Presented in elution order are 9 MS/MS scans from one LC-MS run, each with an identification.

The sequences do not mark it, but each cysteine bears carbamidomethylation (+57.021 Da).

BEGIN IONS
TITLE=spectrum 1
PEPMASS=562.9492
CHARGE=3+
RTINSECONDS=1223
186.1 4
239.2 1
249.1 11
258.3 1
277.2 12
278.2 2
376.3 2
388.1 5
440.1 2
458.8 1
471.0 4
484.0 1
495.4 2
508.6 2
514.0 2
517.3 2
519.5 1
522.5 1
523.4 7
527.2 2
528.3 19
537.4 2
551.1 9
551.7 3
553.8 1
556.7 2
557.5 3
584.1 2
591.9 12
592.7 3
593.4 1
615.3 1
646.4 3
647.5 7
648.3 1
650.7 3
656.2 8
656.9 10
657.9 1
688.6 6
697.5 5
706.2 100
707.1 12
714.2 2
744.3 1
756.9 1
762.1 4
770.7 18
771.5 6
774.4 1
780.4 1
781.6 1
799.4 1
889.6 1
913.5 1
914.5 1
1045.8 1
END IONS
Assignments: 249.1 is a(2), 277.2 is b(2), 523.4 is y(9)^2, 591.9 is y(10)^2, 646.4 is y(5), 647.5 is y(11)-H2O^2, 650.7 is b(11)^2, 656.2 is y(11)^2, 706.2 is y(12)^2, 770.7 is y(13)^2
Peptide matches:
  FEVEHGVDKEEIQK (0.99)

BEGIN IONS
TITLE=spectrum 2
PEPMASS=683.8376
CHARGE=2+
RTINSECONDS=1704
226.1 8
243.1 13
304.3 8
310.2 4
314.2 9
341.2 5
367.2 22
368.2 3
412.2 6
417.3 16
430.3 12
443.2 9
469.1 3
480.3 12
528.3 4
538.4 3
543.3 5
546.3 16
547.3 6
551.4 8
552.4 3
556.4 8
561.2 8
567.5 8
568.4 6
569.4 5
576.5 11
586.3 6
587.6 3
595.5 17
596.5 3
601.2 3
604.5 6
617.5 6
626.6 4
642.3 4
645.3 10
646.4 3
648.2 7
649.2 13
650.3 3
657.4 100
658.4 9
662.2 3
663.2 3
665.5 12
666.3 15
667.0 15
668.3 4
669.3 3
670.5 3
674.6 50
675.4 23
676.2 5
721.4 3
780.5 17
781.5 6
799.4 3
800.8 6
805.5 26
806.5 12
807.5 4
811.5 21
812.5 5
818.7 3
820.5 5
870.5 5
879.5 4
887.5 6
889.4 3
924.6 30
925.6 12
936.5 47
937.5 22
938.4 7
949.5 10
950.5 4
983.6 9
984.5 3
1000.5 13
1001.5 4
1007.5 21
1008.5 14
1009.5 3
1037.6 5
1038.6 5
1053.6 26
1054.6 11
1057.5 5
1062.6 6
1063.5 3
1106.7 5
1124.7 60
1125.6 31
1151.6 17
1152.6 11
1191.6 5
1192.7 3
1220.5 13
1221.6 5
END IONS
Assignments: 226.1 is b(2)-NH3, 243.1 is b(2), 310.2 is y(2), 314.2 is b(3), 367.2 is y(3), 368.2 is y(3) 13C, 443.2 is b(4), 480.3 is y(4), 528.3 is a(5), 551.4 is y(5), 552.4 is y(5) 13C, 556.4 is b(5), 657.4 is a(6), 668.3 is b(6)-NH3, 674.6 is precursor-H2O^2, 799.4 is b(7)-NH3, 811.5 is y(7), 812.5 is y(7) 13C, 870.5 is b(8)-NH3, 887.5 is b(8), 924.6 is y(8), 925.6 is y(8) 13C, 983.6 is b(9)-NH3, 984.5 is b(9)-NH3 13C, 1000.5 is b(9), 1001.5 is b(9) 13C, 1053.6 is y(9), 1054.6 is y(9) 13C, 1057.5 is b(10), 1106.7 is y(10)-H2O, 1124.7 is y(10), 1125.6 is y(10) 13C, 1220.5 is b(11), 1221.6 is b(11) 13C
Peptide matches:
  NQAELEMALGYK (0.99)

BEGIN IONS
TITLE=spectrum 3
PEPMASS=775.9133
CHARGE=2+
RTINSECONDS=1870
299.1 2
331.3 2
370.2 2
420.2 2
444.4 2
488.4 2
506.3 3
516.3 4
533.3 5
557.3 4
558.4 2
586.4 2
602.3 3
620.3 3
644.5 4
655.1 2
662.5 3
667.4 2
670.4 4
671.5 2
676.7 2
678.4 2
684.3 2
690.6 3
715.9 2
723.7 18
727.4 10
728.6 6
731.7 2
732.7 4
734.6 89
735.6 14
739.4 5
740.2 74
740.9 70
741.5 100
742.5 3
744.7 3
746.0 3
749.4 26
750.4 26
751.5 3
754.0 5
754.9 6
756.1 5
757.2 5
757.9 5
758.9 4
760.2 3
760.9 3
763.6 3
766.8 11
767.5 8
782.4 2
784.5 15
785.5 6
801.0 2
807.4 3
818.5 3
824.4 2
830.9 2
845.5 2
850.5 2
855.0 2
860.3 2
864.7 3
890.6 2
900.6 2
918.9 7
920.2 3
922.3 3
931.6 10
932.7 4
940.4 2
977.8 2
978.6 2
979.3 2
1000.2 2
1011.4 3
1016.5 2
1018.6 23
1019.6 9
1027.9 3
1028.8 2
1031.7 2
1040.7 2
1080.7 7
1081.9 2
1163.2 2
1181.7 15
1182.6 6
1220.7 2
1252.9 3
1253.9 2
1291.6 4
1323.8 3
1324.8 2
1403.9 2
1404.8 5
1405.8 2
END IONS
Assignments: 331.3 is y(3), 370.2 is b(4), 444.4 is y(4), 516.3 is b(5)-NH3, 533.3 is b(5), 602.3 is b(6)-H2O, 620.3 is b(6), 662.5 is y(13)^2, 670.4 is y(6), 727.4 is y(7), 728.6 is y(7) 13C, 739.4 is a(7), 749.4 is b(7)-H2O, 750.4 is b(7)-NH3, 751.5 is b(7)-NH3 13C, 766.8 is precursor-H2O^2, 784.5 is y(8), 785.5 is y(8) 13C, 807.4 is b(8)-NH3, 824.4 is b(8), 931.6 is y(9), 932.7 is y(9) 13C, 978.6 is b(10), 1018.6 is y(10), 1019.6 is y(10) 13C, 1181.7 is y(11), 1182.6 is y(11) 13C, 1291.6 is b(13), 1323.8 is y(13), 1324.8 is y(13) 13C, 1404.8 is b(14), 1405.8 is b(14) 13C
Peptide matches:
  LNAAYSFGGPELALK (0.99)

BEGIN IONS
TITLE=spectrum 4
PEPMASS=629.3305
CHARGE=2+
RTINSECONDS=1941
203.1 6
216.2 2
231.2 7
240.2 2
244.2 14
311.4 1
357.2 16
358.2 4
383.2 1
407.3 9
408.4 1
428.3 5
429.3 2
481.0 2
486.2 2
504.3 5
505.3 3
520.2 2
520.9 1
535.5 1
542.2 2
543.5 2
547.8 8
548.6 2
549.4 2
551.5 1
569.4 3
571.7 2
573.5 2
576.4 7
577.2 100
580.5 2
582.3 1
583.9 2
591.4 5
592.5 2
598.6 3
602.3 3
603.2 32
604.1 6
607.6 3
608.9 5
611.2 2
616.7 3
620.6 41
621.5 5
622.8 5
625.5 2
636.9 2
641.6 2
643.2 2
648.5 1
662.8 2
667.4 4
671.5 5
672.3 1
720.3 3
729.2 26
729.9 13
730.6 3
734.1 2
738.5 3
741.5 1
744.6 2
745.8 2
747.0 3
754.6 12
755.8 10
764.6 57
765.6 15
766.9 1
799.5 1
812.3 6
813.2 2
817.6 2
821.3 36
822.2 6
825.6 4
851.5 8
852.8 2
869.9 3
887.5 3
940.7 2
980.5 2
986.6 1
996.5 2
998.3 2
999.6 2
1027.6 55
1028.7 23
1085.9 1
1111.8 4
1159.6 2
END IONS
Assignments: 203.1 is a(2), 231.2 is b(2), 407.3 is y(3), 408.4 is y(3) 13C, 504.3 is b(5), 591.4 is y(5), 592.5 is y(5) 13C, 620.6 is precursor-H2O^2, 667.4 is b(6), 720.3 is b(7)-H2O, 738.5 is b(7), 754.6 is y(6), 825.6 is y(7), 851.5 is b(8), 940.7 is y(8), 1027.6 is y(9), 1028.7 is y(9) 13C
Peptide matches:
  VMSDAYALFIK (0.99)

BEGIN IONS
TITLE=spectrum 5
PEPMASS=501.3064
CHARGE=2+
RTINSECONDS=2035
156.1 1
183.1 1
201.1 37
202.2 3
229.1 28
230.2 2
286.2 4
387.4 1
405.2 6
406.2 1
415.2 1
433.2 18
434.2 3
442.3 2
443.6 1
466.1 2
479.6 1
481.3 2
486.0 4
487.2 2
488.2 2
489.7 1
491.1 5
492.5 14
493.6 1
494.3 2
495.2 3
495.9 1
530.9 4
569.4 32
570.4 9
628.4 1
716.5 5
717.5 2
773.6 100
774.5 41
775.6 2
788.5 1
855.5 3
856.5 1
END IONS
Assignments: 201.1 is a(2), 229.1 is b(2), 286.2 is b(3), 405.2 is a(4), 433.2 is b(4), 434.2 is b(4) 13C, 492.5 is precursor-H2O^2, 569.4 is y(5), 570.4 is y(5) 13C, 716.5 is y(6), 717.5 is y(6) 13C, 773.6 is y(7), 774.5 is y(7) 13C, 855.5 is b(8), 856.5 is b(8) 13C
Peptide matches:
  DIGFPVLIK (0.99)

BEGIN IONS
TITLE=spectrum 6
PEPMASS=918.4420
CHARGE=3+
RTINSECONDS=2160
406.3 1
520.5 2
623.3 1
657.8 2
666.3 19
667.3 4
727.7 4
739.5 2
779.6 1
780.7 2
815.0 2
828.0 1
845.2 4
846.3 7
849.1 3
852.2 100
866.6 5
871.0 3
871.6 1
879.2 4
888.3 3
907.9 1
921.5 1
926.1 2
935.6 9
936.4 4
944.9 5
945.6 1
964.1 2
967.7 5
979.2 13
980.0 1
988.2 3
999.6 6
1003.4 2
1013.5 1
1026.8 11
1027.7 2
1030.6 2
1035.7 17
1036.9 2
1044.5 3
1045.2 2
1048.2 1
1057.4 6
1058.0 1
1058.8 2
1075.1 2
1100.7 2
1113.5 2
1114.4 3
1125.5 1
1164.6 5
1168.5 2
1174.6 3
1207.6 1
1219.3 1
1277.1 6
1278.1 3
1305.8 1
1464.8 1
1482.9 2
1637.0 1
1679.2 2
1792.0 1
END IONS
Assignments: 666.3 is y(5), 667.3 is y(5) 13C, 852.2 is y(22)^3, 866.6 is y(7), 871.0 is b(16)^2, 935.6 is b(17)-H2O^2, 979.2 is b(18)-H2O^2, 988.2 is b(18)^2, 999.6 is y(17)^2, 1026.8 is a(10), 1035.7 is b(19)-H2O^2, 1044.5 is b(19)^2, 1057.4 is y(18)^2, 1113.5 is y(19)^2, 1174.6 is b(21)^2, 1277.1 is y(22)^2
Peptide matches:
  LSPETLDALNAFHDESFSIPYCVK (0.99)

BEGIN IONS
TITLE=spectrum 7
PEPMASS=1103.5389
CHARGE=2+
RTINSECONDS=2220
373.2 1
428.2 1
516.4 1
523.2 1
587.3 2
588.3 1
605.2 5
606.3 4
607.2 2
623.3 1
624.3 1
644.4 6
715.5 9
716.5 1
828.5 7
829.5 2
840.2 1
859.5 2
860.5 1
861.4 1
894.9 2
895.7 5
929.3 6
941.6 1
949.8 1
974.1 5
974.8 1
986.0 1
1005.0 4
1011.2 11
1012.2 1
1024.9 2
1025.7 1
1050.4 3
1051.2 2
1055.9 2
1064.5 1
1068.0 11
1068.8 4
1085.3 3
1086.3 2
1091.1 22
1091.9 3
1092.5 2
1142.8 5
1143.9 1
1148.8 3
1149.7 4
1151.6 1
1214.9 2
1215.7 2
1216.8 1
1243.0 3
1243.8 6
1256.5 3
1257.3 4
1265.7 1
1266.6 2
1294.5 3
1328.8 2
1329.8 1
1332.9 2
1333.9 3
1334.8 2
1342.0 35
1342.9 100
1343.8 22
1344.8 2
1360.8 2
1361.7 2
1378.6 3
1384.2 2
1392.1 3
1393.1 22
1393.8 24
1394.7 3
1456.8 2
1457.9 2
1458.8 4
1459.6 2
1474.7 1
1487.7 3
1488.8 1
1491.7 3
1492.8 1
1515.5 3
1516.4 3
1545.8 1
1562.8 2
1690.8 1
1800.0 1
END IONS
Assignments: 644.4 is y(6), 715.5 is y(7), 716.5 is y(7) 13C, 828.5 is y(8), 829.5 is y(8) 13C, 974.1 is y(18)^2, 1055.9 is y(10), 1142.8 is y(11), 1143.9 is y(11) 13C, 1328.8 is y(12), 1329.8 is y(12) 13C, 1378.6 is b(12), 1491.7 is b(13), 1492.8 is b(13) 13C, 1562.8 is b(14)
Peptide matches:
  MQFGGNDQWSNIIAGAELVR (0.90)

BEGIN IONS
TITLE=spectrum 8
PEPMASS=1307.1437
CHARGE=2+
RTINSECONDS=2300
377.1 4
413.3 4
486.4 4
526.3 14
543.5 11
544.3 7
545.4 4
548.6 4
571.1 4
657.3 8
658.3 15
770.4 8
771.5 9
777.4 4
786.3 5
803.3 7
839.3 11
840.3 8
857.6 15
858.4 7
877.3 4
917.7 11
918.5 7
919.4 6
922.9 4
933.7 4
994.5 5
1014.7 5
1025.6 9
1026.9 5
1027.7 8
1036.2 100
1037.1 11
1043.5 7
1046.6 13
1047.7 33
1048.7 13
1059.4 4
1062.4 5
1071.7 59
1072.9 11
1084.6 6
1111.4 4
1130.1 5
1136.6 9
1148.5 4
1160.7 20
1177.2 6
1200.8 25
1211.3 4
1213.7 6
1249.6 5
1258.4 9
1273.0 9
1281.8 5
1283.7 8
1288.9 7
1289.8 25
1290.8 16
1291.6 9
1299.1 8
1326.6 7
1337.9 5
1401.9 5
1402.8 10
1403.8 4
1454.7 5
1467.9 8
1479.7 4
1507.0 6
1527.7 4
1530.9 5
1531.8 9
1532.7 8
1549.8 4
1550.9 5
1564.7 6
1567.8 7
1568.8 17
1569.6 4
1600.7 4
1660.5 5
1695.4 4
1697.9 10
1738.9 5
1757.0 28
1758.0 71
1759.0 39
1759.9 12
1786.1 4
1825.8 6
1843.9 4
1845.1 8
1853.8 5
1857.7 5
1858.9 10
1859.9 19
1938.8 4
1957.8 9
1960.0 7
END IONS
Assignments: 486.4 is y(4), 526.3 is b(5)-H2O, 543.5 is y(5), 770.4 is y(7), 857.6 is b(8), 858.4 is b(8) 13C, 917.7 is y(8), 1046.6 is y(9), 1288.9 is y(11), 1401.9 is y(12), 1454.7 is b(13), 1530.9 is y(13), 1549.8 is b(14)-H2O, 1567.8 is b(14), 1757.0 is y(15), 1843.9 is b(16)
Peptide matches:
  TLEEAPDTPEEIEIEFLNGEPIK (0.90)

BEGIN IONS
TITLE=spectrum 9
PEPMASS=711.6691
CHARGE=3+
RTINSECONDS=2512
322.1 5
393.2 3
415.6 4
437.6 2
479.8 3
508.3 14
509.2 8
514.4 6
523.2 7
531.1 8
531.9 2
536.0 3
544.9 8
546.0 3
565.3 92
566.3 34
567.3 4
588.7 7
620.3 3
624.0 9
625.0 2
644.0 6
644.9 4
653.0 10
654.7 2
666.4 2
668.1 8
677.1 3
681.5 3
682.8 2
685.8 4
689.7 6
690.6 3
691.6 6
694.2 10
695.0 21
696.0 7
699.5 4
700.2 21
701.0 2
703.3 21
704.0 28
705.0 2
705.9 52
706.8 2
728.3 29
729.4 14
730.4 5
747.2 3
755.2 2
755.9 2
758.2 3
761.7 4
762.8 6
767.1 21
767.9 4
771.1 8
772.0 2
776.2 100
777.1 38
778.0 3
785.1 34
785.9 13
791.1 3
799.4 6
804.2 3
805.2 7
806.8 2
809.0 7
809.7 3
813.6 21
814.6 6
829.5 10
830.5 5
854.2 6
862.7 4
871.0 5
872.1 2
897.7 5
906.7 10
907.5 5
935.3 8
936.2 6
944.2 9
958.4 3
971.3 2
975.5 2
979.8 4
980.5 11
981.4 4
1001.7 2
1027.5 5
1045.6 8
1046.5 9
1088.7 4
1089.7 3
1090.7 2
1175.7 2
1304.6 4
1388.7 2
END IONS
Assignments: 322.1 is y(2), 393.2 is y(3), 508.3 is y(4), 523.2 is y(9)^2, 544.9 is b(9)^2, 565.3 is y(5), 566.3 is y(5) 13C, 653.0 is b(11)^2, 703.3 is b(12)^2, 705.9 is precursor-H2O^3, 728.3 is y(6), 729.4 is y(6) 13C, 776.2 is b(13)-H2O^2, 785.1 is b(13)^2, 813.6 is b(14)^2, 829.5 is y(7), 830.5 is y(7) 13C, 871.0 is b(15)^2, 906.7 is b(16)^2, 944.2 is y(16)^2, 958.4 is y(8), 975.5 is b(8), 1045.6 is y(9), 1088.7 is b(9), 1089.7 is b(9) 13C, 1175.7 is b(10), 1304.6 is b(11)
Peptide matches:
  DMYTLLHTLSETYGDAFR (0.99)

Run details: Sample source (organism): Eubacterium limosum. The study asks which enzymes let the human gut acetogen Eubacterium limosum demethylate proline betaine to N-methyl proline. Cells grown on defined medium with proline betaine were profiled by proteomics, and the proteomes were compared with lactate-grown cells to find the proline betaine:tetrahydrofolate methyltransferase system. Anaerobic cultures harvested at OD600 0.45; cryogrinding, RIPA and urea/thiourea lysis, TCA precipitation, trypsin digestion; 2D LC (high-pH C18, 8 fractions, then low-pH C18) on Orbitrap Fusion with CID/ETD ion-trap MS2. The sample: strain: ATCC 8486; material: cells; medium: defined medium with 50 mM proline betaine; treatment: growth substrate proline betaine. Protein digestion was performed with trypsin. Acquired on Orbitrap Fusion. Fragment masses are of low resolution, good to about 0.5 m/z.